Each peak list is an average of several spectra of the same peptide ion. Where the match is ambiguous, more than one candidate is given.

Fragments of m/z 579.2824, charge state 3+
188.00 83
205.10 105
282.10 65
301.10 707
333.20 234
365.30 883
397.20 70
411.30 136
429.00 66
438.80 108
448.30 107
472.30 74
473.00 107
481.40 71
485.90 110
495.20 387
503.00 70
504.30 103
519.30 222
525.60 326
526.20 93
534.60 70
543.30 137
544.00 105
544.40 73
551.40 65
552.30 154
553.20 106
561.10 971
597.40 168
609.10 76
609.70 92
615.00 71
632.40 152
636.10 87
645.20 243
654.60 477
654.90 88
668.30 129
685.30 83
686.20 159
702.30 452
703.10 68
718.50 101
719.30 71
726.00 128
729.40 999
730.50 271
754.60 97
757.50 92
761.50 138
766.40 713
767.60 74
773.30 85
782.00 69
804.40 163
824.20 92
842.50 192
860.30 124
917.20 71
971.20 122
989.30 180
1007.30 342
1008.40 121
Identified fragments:
mz,ion
205.10,y1
333.20,y2
448.30,y3
519.30,y4
632.40,y5
729.40,y6
365.30,y6++
438.80,y7++
525.60,y9++
561.10,y10++
654.60,y11++
754.60,y13++
686.20,b6
773.30,b7
860.30,b8
504.30,b9++
702.30,b13++
766.40,b14++
282.10,b3-H2O
668.30,b6-H2O
495.20,b9-H2O++
544.00,b10-H2O++
757.50,b14-H2O++
730.50,y6 iso1
Proposed sequence: EVAEWASSFPLADKW, 0.99
Elemental formula: C82H114N18O24
Protein match: Probable serine hydroxymethyltransferase, cytosolic (SPAC24C9.12c, O13972)
Protein positions: 453-467
Order not shown by the fragments: E1-V2, A3-E4

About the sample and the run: Sample: Schizosaccharomyces pombe. How were the ions fragmented? By CID. Fragment masses are of low resolution, good to about 0.5 m/z.